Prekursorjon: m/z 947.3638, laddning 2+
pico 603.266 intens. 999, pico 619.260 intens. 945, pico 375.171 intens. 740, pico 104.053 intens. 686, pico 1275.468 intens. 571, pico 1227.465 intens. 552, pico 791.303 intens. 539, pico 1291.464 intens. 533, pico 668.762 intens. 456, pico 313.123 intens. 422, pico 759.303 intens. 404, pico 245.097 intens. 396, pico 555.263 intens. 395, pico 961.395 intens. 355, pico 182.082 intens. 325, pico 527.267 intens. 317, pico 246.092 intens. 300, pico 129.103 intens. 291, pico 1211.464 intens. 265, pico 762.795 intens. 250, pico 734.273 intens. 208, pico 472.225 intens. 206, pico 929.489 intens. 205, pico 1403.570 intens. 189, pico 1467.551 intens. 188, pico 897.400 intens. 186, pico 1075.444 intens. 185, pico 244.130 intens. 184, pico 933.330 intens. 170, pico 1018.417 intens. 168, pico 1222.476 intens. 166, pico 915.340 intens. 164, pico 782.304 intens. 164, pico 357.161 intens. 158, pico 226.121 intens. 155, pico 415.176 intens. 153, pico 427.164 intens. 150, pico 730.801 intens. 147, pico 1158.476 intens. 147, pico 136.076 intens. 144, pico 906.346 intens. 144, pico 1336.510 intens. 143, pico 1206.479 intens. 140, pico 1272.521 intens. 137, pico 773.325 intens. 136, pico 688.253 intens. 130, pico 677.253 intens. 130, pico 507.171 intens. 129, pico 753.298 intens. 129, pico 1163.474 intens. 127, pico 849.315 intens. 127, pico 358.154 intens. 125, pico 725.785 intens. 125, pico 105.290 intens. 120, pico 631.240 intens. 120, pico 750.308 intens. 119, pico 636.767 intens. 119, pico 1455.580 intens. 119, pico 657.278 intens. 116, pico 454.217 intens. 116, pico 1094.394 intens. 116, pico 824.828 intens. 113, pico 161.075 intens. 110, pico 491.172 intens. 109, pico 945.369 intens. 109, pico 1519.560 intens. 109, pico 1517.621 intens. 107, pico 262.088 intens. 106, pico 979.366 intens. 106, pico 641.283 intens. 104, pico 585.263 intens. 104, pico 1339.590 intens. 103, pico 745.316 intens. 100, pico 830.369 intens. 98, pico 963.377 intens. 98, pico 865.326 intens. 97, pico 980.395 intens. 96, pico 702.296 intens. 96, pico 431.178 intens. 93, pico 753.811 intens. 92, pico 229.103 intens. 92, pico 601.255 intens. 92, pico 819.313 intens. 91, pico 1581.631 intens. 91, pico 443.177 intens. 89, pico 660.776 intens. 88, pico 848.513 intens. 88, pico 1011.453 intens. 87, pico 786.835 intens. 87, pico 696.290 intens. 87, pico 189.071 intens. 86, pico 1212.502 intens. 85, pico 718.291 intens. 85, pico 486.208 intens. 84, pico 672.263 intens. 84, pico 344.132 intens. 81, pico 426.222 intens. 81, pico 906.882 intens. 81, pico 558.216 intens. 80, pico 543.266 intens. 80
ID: KDMPM(ox)PGGMGGM(ox)GGMGGMY 85% or KDMPMPGGM(ox)GGM(ox)GGMGGMY 5%
PTMs: oxidation on M5 and oxidation on M12 | Calculated monoisotopic mass: 1892.7058 Da | Precursor error: +3.8 ppm | Bond coverage: 13 of 18 | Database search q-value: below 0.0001 | Observed mass: 1892.713 Da | Residues the ladder does not order: K1-D2, P6-M9
Labelled peaks under the best match: immonium M at 104.053, immonium Y at 136.076, internal GM-CO at 161.075, y1 at 182.082, internal GM at 189.071, b2-H2O at 226.121, internal MP at 229.103, b2 at 244.130, internal PM(ox) at 245.097, internal GGM at 246.092, internal GGM(ox) at 262.088, y2 at 313.123, b3-H2O at 357.161, b3 at 375.171, y4 at 427.164, b4-H2O at 454.217, b4 at 472.225, b5-CH4SO at 555.263, b5-H2O at 601.255, b5 at 619.260, b13-H2O^2 at 631.240, b14^2 at 668.762, b16^2 at 762.795, b17-H2O^2 at 782.304, b17^2 at 791.303, b9-CH4SO at 897.400, y10 at 933.330, b9 at 961.395, b10 at 1018.417, b11 at 1075.444, b12-CH4SO at 1158.476, y14-CH4SO at 1211.464, b12 at 1222.476, b14-CH4SO at 1272.521, y14 at 1275.468, b14 at 1336.510, b15-CH4SO at 1403.570, b15 at 1467.551, y16 at 1519.560

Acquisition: Organisms in this study: Nitratidesulfovibrio vulgaris str. Hildenborough and Methanococcus maripaludis S2. Sample conditions: material: whole cells; medium: CCMA medium, anaerobic, 37 °C; time: stationary phase. The protease used was trypsin. Tandem mass spectra were obtained on Orbitrap Exploris 480 by means of HCD fragmentation.